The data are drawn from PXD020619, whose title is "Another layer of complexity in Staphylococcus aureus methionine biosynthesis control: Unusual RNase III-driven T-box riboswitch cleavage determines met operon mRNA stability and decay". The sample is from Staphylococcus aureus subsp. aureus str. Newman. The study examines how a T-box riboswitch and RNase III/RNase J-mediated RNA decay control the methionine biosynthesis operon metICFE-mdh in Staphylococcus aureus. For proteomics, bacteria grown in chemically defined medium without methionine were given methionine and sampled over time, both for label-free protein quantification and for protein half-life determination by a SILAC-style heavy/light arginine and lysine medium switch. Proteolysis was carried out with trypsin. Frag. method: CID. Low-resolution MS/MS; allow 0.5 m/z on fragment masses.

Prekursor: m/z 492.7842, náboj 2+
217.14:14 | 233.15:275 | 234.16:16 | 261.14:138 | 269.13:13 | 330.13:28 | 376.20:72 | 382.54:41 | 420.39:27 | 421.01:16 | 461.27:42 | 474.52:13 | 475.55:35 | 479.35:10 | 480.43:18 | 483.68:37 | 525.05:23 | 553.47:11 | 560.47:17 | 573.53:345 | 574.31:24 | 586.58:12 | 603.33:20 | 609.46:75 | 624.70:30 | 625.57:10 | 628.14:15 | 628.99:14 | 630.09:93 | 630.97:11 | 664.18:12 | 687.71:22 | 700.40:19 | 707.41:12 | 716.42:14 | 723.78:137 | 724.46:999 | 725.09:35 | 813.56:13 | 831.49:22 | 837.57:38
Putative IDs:
1) FIDINLNK(+8.01) (high, 99%)
Modifications: a heavy SILAC label on K8 | Formula: C39[13C]6H73N9[15N]2O13 | Theoretical neutral mass: 983.5531 Da | Precursor mass error: +0.7 ppm | Bond coverage: 3 of 7 | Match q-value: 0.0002 | Protein match: CTP synthase (pyrG, A6QIX1) | Location: 78-85
Assignments: 609.46 (y5) | 724.46 (y6) | 837.57 (y7) | 261.14 (b2) | 376.20 (b3) | 233.15 (a2) | 461.27 (a4)